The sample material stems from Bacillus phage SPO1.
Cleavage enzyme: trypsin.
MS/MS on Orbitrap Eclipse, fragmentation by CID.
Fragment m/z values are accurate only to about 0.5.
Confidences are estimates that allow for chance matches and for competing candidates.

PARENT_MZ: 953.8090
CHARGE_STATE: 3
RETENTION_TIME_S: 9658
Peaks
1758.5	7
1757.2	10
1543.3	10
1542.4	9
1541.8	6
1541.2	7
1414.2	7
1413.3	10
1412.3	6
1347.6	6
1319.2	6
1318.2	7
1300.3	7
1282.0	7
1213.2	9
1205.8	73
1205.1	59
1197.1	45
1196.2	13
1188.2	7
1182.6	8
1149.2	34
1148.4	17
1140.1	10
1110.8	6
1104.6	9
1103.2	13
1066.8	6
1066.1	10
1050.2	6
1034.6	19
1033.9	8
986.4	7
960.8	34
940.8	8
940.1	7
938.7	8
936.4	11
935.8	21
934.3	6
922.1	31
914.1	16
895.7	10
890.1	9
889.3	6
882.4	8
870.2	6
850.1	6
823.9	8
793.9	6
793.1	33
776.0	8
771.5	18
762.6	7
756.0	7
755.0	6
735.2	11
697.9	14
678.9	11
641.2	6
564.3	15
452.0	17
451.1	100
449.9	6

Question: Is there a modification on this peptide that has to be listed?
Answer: Yes. Reportable: a TMTpro tag on the N-terminus and a TMTpro tag on K19.

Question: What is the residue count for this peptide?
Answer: 19 residues.

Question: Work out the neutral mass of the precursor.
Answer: 2858.405 Da, found by subtracting 1.00728 from the m/z and multiplying the difference by 3.

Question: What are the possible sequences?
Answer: (+304.21)-SNTQNSEFSLESQYFNDIK(+304.21) (confident)

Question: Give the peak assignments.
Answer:
y1 451.1
y1 isotope 452.0
y2 564.3
b9-H2O++ 641.2
b10-H2O++ 697.9
b4 735.2
b11++ 771.5
y4 793.1
y4 isotope 793.9
b6 936.4
b14++ 960.8
b15++ 1033.9
y6 1103.2
b17++ 1148.4
b18-H2O++ 1196.2
b18++ 1205.1

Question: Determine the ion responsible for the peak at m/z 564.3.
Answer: The ion at m/z 564.3 is y2, corresponding to the last 2 residues (IK), charge 1+.

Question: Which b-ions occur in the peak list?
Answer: b4, b6, b11, b14, b15, b17 and b18.

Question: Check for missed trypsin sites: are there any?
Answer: There are none.